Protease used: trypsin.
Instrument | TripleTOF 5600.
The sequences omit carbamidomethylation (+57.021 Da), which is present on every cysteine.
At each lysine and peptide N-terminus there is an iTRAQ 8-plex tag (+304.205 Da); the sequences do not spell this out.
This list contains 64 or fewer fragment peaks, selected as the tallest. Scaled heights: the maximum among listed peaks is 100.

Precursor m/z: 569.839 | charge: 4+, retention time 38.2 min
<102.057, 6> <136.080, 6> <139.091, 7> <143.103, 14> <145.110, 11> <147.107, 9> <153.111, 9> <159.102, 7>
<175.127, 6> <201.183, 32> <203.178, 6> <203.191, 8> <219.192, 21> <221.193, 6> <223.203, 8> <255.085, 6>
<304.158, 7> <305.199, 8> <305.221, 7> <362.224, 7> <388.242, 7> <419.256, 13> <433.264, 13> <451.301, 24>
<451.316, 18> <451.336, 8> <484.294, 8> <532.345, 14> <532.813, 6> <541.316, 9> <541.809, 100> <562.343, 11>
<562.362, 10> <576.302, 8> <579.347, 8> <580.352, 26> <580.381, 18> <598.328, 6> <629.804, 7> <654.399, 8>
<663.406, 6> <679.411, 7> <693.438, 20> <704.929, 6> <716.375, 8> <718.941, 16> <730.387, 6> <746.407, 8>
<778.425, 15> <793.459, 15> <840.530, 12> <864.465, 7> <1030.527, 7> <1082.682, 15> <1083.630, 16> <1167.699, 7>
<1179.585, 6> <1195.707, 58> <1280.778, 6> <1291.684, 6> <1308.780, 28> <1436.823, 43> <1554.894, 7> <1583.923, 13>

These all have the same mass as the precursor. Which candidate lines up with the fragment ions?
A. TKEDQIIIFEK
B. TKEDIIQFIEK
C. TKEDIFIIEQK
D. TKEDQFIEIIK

Best fit: B

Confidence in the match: secure, 99%
What each peak is: 541.809 = b4^2, 1195.707 = b5, 1436.823 = b7, 1308.780 = b6, 580.352 = y2, 693.438 = y3, 451.316 = y1, 718.941 = b7^2, 1583.923 = b8, 840.530 = y4, 562.343 = y2-H2O, 484.294 = b3^2, 532.813 = b4-H2O^2